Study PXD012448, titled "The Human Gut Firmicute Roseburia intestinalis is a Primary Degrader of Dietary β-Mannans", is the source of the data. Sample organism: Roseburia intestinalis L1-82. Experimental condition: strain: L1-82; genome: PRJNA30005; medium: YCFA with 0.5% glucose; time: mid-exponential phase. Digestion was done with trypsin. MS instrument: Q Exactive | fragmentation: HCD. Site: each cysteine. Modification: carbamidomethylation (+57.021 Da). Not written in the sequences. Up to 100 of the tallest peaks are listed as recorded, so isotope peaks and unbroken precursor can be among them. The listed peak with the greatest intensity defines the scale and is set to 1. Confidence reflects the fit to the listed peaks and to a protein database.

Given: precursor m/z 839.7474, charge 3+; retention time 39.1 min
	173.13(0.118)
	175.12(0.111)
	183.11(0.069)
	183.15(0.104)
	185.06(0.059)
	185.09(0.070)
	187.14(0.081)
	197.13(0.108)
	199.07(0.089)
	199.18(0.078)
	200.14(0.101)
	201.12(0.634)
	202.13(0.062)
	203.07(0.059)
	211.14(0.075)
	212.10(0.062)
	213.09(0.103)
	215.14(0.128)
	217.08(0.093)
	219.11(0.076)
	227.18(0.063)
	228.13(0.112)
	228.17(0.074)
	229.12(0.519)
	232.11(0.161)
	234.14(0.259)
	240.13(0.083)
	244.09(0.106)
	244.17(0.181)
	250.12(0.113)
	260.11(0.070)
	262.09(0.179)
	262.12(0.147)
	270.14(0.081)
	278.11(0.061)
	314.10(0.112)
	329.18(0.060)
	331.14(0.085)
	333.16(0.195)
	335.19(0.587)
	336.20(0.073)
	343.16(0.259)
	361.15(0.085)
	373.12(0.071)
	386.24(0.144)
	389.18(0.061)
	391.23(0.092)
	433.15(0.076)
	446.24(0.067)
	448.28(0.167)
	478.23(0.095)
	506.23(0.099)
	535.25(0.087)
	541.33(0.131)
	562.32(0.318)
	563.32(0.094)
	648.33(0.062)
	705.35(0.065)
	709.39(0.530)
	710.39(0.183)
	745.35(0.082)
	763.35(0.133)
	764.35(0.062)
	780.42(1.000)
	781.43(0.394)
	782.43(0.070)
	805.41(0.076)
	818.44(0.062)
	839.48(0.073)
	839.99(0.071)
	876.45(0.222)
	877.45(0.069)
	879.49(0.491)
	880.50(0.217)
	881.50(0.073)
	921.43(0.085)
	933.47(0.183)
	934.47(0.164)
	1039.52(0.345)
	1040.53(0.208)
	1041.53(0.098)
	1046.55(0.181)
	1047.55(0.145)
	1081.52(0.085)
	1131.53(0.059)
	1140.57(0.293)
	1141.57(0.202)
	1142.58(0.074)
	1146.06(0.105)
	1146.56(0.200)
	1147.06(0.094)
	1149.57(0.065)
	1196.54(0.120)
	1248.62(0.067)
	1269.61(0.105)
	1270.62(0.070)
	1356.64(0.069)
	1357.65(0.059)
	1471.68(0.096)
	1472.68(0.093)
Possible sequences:
* VENYKELGLN[+0.9840]SETCVAFNITSK | 0.99
Modified residues: deamidation on N10
Monoisotopic mass: 2516.2105 Da
Precursor mass error: +3.9 ppm
Matched intensity: 77%
Backbone bonds with an ion: 17 of 21
Source protein: Phosphoenolpyruvate carboxykinase (ATP) (pckA, C7GDF5)
Protein's organism: Roseburia intestinalis
Neutral mass: 2516.220 Da
Order not shown by the fragments: V1-E2, K5-L7, S21-K22
Ions assigned:
780.42  y7
201.12  a2
335.19  y3
709.39  y6
229.12  b2
879.49  y8
781.43  y7 iso1
1039.52  y9
562.32  y5
1140.57  y10
234.14  y2
343.16  b3
876.45  b7
880.50  y8 iso1
1040.53  y9 iso1
1141.57  y10 iso1
333.16  internal-AFN
933.47  b8
710.39  y6 iso1
1046.55  b9
262.09  internal-TC
448.28  y4
934.47  b8 iso1
232.11  internal-CV-CO
262.12  internal-FN
1047.55  b9 iso1
215.14  internal-IT
250.12  internal-NY-CO
228.13  internal-NI
197.13  internal-IT-H2O
244.09  internal-EN
1269.61  y11
200.14  internal-NI-CO
506.23  b4
1041.53  y9 iso2
1471.68  y13
478.23  a4
563.32  y5 iso1
1472.68  y13 iso1
217.08  internal-SE
199.07  internal-SE-H2O
535.25  internal-ENYK
331.14  internal-CVA
361.15  internal-TCV
745.35  b6-H2O
187.14  internal-IT-CO
219.11  internal-AF
433.15  internal-N[+0.9840]SET
1142.58  y10 iso2
336.20  y3 iso1
881.50  y8 iso2
1270.62  y11 iso1
260.11  internal-CV
782.43  y7 iso2
1356.64  y12
877.45  b7 iso1
1248.62  b11
446.24  internal-AFNI
202.13  a2 iso1
278.11  internal-NY
329.18  internal-NIT
185.06  internal-N[+0.9840]S-H2O
1357.65  y12 iso1
203.07  internal-N[+0.9840]S